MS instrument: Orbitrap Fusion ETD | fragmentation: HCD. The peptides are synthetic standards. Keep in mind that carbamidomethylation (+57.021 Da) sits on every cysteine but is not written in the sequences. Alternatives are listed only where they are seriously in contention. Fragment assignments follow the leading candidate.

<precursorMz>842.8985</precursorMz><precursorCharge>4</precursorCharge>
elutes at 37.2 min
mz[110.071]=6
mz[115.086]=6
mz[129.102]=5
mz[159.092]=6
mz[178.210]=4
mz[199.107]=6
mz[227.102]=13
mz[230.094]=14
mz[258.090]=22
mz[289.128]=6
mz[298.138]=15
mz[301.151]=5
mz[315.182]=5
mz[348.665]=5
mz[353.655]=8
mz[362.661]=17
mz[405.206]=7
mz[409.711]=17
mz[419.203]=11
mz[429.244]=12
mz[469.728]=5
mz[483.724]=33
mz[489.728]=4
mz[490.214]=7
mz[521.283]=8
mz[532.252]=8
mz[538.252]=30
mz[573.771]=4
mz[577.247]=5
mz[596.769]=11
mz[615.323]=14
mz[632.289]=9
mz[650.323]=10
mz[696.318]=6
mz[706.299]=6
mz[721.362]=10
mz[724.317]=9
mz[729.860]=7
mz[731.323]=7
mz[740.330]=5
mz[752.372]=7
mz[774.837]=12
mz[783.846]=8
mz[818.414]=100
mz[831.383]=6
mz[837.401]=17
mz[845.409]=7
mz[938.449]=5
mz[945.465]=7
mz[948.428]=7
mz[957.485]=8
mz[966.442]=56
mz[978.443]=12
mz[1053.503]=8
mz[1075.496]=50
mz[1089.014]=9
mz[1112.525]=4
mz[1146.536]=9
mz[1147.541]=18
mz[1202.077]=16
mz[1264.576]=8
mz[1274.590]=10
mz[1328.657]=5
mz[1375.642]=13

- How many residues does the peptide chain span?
  A total of 30 residues.

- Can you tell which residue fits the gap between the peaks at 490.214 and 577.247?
  Observed 87.033, residue mass 87.032, matched to serine (S).

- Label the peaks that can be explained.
  110.071 immonium H, 159.092 immonium W, 199.107 int EP-CO, 227.102 int EP, 230.094 int PC-CO, 258.090 int PC, 289.128 b5 2+, 298.138 int PEA, 301.151 int TGAA, 315.182 int WK, 353.655 b6-H2O 2+, 362.661 b6 2+, 409.711 y7 2+, 419.203 b7 2+, 483.724 b8 2+, 489.728 y8 2+, 490.214 b4, 521.283 y4, 532.252 b9 2+, 538.252 y9 2+, 573.771 y10 2+, 577.247 b5, 596.769 b10 2+, 632.289 b11 2+, 650.323 y5, 696.318 a6, 706.299 b6-H2O, 721.362 y6, 724.317 b6, 731.323 b13-H2O 2+, 740.330 b13 2+, 752.372 y14 2+, 774.837 b14-H2O 2+, 783.846 b14 2+, 818.414 y7, 831.383 b15-H2O 2+, 837.401 b7, 845.409 y15 2+, 938.449 a8, 945.465 y17 2+, 948.428 b8-H2O, 966.442 b8, 978.443 y8, 1053.503 y19 2+, 1075.496 y9, 1089.014 y20 2+, 1146.536 y10, 1147.541 b21 2+, 1202.077 y22 2+, 1274.590 y12, 1375.642 y13

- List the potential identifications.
  1. HSQHSFLEPEASESIWKTGAAPCPAEQAFR 0.99

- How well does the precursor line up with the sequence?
  -0.9 ppm, based on a calculated m/z of 842.8993.

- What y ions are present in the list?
  y4, y5, y6, y7, y8, y9, y10, y12, y13, y14, y15, y17, y19, y20 and y22.

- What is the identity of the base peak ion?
  The signal at m/z 818.414 corresponds to y7, namely the last 7 residues (PAEQAFR), charge 1+.

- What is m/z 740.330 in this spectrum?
  It is b13 2+ at m/z 740.330: the first 13 residues (HSQHSFLEPEASE), charge 2+.